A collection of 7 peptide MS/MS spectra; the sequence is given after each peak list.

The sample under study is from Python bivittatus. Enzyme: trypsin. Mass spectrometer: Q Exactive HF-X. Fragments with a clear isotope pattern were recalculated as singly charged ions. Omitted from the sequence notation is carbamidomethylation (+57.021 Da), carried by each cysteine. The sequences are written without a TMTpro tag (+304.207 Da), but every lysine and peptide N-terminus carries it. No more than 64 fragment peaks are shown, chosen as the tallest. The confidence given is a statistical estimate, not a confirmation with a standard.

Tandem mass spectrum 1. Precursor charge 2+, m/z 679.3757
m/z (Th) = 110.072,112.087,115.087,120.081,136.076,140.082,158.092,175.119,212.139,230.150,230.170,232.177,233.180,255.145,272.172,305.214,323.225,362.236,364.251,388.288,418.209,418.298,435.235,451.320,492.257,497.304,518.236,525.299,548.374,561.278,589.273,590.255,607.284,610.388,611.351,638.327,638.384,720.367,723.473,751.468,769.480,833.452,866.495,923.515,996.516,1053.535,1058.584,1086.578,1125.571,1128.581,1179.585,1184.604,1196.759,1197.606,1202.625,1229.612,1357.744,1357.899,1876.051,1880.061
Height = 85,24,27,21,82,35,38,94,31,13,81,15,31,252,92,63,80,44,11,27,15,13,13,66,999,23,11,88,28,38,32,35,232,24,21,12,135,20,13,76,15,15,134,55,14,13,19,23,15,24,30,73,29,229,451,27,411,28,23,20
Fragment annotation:
492.26 y4
1357.74 parent
255.15 y2-17
607.28 y5
638.38 b3
866.50 b5
175.12 y1
272.17 y2
525.30 b2
136.08 immonium Y
751.47 b4
305.21 intact tag
923.52 b6
362.24 b1
158.09 y1-17
590.26 y5-17
589.27 y5-18
112.09 immonium R-17
610.39 a3
497.30 a2
1086.58 b7
720.37 y6
1058.58 a7
418.21 y3-17
833.45 y7
996.52 y8
723.47 a4
435.24 y3
Leading candidate: GYLIDGYPR, probability 0.99
Monoisotopic mass: 1356.7362 Da; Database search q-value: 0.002; Taxon: Python bivittatus

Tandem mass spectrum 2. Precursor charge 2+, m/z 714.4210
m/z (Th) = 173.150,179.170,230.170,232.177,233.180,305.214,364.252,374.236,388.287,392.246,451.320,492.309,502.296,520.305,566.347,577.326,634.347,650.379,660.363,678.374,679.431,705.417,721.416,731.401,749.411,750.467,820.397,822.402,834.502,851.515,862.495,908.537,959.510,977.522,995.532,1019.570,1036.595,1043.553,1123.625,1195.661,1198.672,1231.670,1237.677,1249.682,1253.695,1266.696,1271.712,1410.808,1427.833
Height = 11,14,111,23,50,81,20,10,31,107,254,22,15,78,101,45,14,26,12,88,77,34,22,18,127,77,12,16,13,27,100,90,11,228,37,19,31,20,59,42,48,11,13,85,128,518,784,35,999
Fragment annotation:
1427.83 parent
451.32 y1
977.52 b7
749.41 b5
392.25 b1
566.35 y2
862.50 b6
908.54 y6
678.37 b4
305.21 intact tag
520.31 b2
750.47 y4
679.43 y3
577.33 b3
705.42 parent-18(2+)
1036.60 y7
851.52 y5
650.38 a4
721.42 a5
492.31 a2
364.25 a1
1019.57 y7-17
731.40 b5-18
502.30 b2-18
834.50 a6
660.36 b4-18
959.51 b7-18
Leading candidate: SQGTALDK, probability 0.99
Monoisotopic mass: 1426.8277 Da; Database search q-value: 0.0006; Taxon: Python bivittatus

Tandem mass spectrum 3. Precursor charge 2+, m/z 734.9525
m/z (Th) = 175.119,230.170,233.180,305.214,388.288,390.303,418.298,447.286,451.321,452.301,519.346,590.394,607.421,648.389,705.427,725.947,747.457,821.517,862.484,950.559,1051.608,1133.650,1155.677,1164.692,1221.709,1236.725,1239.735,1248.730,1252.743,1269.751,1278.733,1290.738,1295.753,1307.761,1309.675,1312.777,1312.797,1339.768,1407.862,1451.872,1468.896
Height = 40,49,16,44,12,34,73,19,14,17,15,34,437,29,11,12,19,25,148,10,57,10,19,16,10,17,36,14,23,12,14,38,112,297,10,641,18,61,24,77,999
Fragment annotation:
1468.90 parent
607.42 y2
862.48 b5
418.30 b1
1051.61 y6
305.21 intact tag
175.12 y1
390.30 a1
590.39 y2-17
648.39 b3
821.52 y4
747.46 b4
519.35 b2
725.95 parent-18(2+)
705.43 y3-17
950.56 y5
Leading candidate: ITEVDKR, probability 0.99
Monoisotopic mass: 1467.8906 Da; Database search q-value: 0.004; Taxon: Python bivittatus

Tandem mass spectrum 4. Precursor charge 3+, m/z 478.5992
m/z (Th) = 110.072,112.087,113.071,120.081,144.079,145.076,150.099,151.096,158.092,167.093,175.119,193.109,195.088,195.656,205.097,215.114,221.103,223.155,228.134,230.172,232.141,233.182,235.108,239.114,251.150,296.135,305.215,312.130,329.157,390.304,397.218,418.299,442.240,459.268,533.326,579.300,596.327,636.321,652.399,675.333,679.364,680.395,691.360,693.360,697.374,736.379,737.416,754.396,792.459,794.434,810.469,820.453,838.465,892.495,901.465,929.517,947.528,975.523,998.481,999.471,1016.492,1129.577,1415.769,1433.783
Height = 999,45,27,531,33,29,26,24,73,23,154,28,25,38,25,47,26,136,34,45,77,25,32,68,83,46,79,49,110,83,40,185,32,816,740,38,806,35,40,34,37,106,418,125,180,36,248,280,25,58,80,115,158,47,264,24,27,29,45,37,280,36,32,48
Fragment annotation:
110.07 immonium H
459.27 y4
596.33 y5
533.33 b2
120.08 immonium F
1016.49 y9
754.40 y7
901.47 y8
737.42 b4
418.30 b1
697.37 y6
838.47 b5
175.12 y1
223.16 int. HI-28
820.45 b5-18
329.16 y3-17
680.40 b3
390.30 a1
251.15 int. HI
810.47 a5
305.22 intact tag
232.14 y2
158.09 y1-17
239.11 int. TH
1433.78 parent
215.11 y2-17
296.14 int. GTH
998.48 y9-18
112.09 immonium R-17
652.40 a3
579.30 y5-17
999.47 y9-17
679.36 y6-18
736.38 y7-18
228.13 int. IN
442.24 y4-17
975.52 b6
947.53 a6
221.10 int. TH-18
205.10 int. FG
Leading candidate: IDFGTHINGR, probability 0.99
Monoisotopic mass: 1432.7748 Da; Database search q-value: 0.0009; Taxon: Python bivittatus

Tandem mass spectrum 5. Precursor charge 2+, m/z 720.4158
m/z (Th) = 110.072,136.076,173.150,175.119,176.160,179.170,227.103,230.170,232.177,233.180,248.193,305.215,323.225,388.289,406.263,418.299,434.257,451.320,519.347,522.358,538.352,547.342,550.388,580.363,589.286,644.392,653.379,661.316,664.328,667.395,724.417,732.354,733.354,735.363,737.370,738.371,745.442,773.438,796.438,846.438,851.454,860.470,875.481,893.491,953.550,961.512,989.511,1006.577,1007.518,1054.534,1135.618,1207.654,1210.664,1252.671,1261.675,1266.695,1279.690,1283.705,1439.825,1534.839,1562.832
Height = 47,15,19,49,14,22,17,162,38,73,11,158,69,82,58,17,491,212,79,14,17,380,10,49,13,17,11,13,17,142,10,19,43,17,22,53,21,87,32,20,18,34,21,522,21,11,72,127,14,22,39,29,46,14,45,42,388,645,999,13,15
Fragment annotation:
1439.83 parent
893.49 y5
434.26 b1
547.34 b2
451.32 y1
305.22 intact tag
667.40 y3
1006.58 y6
773.44 b4
519.35 a2
989.51 b6
406.26 a1
580.36 y2
860.47 b5
796.44 y4
745.44 a4
875.48 y5-18
227.10 int. PE
644.39 b3
961.51 a6
Leading candidate: ELPESEK, probability 0.99
Monoisotopic mass: 1438.8165 Da; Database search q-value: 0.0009; Taxon: Python bivittatus

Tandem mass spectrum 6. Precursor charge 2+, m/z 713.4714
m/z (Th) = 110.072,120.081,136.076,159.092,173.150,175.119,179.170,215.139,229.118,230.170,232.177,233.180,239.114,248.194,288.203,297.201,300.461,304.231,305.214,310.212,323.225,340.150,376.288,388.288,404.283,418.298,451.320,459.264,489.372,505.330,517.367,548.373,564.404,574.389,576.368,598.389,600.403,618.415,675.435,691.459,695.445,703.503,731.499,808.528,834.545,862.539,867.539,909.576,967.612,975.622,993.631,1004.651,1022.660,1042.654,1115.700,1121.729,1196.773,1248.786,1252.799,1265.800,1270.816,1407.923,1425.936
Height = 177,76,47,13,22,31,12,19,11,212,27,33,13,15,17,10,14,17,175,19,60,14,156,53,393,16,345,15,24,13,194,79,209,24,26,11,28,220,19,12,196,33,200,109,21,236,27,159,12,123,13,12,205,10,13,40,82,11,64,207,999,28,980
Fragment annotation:
1425.94 parent
404.28 b1
451.32 y1
862.54 b5
618.42 b3
564.40 y2
1022.66 y6
731.50 b4
695.45 y3
517.37 b2
305.21 intact tag
909.58 y5
376.29 a1
975.62 b6
808.53 y4
703.50 a4
600.40 b3-18
489.37 a2
834.55 a5
215.14 int. LT
459.26 int. LTLM
1004.65 y6-18
Leading candidate: VLTLMLK, probability 0.99
Monoisotopic mass: 1424.9286 Da; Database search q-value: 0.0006; Taxon: Python bivittatus

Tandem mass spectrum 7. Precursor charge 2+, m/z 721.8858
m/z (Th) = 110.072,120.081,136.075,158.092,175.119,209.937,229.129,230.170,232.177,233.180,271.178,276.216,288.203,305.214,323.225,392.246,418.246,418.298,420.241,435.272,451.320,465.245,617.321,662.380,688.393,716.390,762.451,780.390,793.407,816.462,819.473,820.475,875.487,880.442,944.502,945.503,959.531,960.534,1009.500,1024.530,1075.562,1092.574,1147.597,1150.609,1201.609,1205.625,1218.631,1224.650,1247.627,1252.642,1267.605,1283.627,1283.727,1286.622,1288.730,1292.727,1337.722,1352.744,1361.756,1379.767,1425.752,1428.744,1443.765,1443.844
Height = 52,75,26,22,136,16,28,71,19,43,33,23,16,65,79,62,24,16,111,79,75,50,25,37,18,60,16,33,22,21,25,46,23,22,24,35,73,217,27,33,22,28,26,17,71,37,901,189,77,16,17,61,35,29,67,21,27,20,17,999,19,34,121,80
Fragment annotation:
175.12 y1
420.24 b1
435.27 y3
120.08 immonium F
959.53 y9-64
305.21 intact tag
392.25 a1
716.39 b5-64
271.18 y2-17
780.39 b5
819.47 y7
617.32 b4-64
418.25 y3-17
944.50 b7-64
158.09 y1-17
762.45 y6
288.20 y2
Leading candidate: DGM(ox)GVVEFLR, probability 0.90
Monoisotopic mass: 1441.7560 Da; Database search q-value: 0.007; Taxon: Python bivittatus